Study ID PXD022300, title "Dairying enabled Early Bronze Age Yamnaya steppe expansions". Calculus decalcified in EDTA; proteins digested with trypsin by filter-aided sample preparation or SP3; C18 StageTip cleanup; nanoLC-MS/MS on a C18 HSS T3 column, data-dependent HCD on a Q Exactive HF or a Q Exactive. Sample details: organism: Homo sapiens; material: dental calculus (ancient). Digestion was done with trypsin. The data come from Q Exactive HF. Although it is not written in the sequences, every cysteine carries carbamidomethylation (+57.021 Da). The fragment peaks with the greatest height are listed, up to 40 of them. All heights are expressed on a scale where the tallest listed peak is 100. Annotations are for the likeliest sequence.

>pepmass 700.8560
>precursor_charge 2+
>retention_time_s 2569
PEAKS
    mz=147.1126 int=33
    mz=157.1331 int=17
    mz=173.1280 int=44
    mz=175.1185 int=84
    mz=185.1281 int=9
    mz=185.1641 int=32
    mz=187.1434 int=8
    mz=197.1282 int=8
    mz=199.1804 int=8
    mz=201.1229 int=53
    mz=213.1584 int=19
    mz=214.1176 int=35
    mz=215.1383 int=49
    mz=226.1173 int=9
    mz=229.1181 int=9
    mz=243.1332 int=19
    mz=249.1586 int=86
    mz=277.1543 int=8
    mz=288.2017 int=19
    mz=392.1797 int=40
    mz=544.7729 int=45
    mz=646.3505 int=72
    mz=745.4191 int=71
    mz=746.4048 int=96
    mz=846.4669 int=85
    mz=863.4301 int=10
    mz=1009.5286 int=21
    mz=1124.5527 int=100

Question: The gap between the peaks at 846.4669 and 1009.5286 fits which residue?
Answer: The peaks are 163.0617 apart, matching tyrosine (Y) with residue mass 163.0633.

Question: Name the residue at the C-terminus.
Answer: Arginine, written R.

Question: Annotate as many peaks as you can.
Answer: {"y1": 175.1185, "y2": 288.2017, "y6": 646.3505, "y7": 745.4191, "y8": 846.4669, "y9": 1009.5286, "y10": 1124.5527, "b2": 277.1543, "b3": 392.1797, "a2": 249.1586, "int. TV-CO": 173.1280, "int. TV": 201.1229, "int. EL-CO": 215.1383, "int. EL": 243.1332}

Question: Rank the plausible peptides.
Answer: IYDYTVATGELR (high, 99%)